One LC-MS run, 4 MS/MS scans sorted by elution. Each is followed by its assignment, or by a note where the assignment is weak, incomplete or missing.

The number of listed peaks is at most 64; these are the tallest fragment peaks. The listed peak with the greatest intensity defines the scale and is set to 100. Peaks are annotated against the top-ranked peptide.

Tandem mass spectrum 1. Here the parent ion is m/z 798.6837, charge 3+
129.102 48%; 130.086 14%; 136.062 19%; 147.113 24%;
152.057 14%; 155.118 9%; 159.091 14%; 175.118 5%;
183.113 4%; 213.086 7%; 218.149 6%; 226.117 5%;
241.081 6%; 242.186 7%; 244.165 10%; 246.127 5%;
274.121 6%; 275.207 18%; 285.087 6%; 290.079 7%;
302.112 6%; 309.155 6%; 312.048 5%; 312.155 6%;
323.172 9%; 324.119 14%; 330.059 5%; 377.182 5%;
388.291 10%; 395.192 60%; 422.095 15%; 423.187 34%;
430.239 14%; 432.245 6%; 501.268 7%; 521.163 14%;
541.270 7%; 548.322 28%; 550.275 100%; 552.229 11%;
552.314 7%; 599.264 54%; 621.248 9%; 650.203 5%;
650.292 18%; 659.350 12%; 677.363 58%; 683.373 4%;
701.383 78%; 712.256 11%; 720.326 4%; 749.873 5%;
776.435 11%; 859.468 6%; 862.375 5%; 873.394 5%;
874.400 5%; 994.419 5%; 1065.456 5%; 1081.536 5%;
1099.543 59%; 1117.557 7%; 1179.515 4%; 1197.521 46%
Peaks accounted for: none made
Putative IDs: no reliable match

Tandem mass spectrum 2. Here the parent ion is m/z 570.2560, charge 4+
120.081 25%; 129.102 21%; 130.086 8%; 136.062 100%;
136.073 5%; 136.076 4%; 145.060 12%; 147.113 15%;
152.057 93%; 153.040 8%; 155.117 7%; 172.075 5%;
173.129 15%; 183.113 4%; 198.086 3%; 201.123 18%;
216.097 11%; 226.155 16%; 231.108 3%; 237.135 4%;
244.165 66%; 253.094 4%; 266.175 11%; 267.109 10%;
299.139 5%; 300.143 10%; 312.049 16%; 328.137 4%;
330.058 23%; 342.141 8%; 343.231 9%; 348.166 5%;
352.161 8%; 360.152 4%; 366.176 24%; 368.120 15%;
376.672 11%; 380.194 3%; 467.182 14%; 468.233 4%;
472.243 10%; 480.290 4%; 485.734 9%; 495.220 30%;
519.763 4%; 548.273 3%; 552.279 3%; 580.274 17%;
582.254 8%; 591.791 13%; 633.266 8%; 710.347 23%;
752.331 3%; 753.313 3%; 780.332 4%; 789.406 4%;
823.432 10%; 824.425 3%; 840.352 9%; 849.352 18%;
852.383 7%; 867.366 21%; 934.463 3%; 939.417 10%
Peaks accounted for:
mz,ion
120.081,immonium F
129.102,y1-H2O
130.086,y1-NH3
147.113,y1
201.123,a2
226.155,y2-H2O
244.165,y2
343.231,y3
348.166,b3-H2O
352.161,int(DHV)
360.152,int(SGSQ)
366.176,b3
368.120,int(S[Phospho]LS)
380.194,int(LHE)
480.290,y4
495.220,b4
519.763,y9++
548.273,y10++
582.254,b5
591.791,y11++
710.347,y6
823.432,y7
934.463,y8-NH3
Putative IDs:
1) DLHESSFS[Phospho]LSGSQIDDHVPK - uncertain
2) DLHESS[Phospho]FSLSGSQIDDHVPK - uncertain
The doubt is over which residue is modified.
Source protein: Dihydropyrimidinase-related protein 5 (Dpysl5, Q9EQF6)

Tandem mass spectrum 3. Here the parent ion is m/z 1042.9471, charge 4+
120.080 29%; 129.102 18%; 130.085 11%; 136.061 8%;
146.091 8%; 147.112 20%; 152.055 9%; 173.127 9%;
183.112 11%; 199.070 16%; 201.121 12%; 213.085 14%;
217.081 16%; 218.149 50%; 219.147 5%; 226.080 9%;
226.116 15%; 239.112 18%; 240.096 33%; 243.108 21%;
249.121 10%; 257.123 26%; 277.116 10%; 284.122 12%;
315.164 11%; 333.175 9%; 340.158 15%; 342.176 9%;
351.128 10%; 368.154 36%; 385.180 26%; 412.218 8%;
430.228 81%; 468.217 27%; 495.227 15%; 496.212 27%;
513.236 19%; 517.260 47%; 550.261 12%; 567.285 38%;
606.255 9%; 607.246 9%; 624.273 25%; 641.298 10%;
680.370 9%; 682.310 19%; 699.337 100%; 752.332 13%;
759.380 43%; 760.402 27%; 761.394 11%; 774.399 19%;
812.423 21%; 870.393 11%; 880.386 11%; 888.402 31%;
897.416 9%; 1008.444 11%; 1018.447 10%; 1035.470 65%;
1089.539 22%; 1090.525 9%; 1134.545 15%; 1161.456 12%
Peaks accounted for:
mz,ion
120.080,immonium F
129.102,y1-H2O
130.085,y1-NH3
147.112,y1
199.070,int(SE-H2O)
201.121,y2-NH3
213.085,int(PD)
217.081,int(SE)
218.149,y2
239.112,b2-H2O
240.096,b2-NH3
243.108,int(NQ)
249.121,int(FE-CO)
257.123,b2
277.116,int(FE)
284.122,int(PDA)
315.164,y3-H2O
333.175,y3
368.154,b3-NH3
385.180,b3
412.218,y4-H2O
430.228,y4
495.227,b4-H2O
496.212,b4-NH3
513.236,b4
517.260,y5
624.273,b5-NH3
641.298,b5
752.332,b6-NH3
870.393,y8-H2O
880.386,b7-NH3
888.402,y8
897.416,b7
1008.444,b8-NH3
1018.447,parent-H3PO4++++
1035.470,y9
1134.545,y10
Putative IDs:
1) QQQQQQQQQQQEQQHS[Phospho]SFEDELSEVFENQSPDAK - outside chance
2) QQQQQQQQQQQEQQHSS[Phospho]FEDELSEVFENQSPDAK - outside chance
3) QQQQQQQQQQQEQQHSSFEDELS[Phospho]EVFENQSPDAK - outside chance
The doubt is over which residue is modified.
Source protein: Chromogranin-A (Chga, P26339)

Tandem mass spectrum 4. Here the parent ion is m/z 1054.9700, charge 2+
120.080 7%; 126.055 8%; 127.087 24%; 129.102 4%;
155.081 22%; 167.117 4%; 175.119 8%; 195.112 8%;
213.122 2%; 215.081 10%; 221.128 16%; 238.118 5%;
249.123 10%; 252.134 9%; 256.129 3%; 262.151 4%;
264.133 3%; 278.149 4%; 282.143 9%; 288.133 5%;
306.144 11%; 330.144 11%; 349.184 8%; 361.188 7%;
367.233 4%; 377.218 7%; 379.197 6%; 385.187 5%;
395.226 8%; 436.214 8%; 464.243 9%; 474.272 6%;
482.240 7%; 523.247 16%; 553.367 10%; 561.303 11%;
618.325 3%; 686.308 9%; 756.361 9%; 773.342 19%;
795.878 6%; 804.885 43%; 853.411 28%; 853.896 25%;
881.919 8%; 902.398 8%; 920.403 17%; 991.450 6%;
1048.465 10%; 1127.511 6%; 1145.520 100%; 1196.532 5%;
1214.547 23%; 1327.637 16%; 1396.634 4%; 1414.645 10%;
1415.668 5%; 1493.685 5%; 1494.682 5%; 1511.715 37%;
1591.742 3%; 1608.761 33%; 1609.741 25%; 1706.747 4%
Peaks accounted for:
mz,ion
120.080,immonium F
127.087,int(GP-CO)
155.081,int(GP)
167.117,int(PP-CO)
175.119,y1
195.112,int(PP)
221.128,a2
249.123,b2
252.134,int(GPP)
262.151,y2
264.133,int(PPS-H2O)
278.149,a3
282.143,int(PPS)
288.133,b3-H2O
306.144,b3
349.184,y3
379.197,int(PPPS)
385.187,b4-H2O
395.226,int(PPSL)
436.214,y4
482.240,b5-H2O
523.247,y5
686.308,y6
756.361,y15-H3PO4++
773.342,y7
804.885,y16-H3PO4++
853.411,y17-H3PO4++
881.919,y18-H3PO4++
902.398,y17++
920.403,y8
991.450,y9
1048.465,y10
1127.511,y11-H2O
1145.520,y11
1214.547,y12-H3PO4
1327.637,y13-H3PO4
1414.645,y14-H3PO4
1511.715,y15-H3PO4
1608.761,y16-H3PO4
1706.747,y16
Putative IDs:
1) TFGPPPSLS[Phospho]PGAFSYSSSSR - secure
Modified residues: phosphorylation on S9 | Source protein: Peripherin (Prph, P15331)

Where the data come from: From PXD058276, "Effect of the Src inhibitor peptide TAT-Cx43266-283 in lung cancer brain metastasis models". Derived from Mus musculus. Lysis in 8 M urea/HEPES with phosphatase inhibitors, reduction with DTT, alkylation with iodoacetamide, immobilized trypsin digestion, AssayMAP Bravo desalting and TiO2 phosphopeptide enrichment; LC-MS/MS on a Q Exactive. Experimental condition: extract: phosphopeptides (titanium dioxide enrichment). Protein digestion was performed with trypsin. The mass spectrometer used for acquisition was Q Exactive.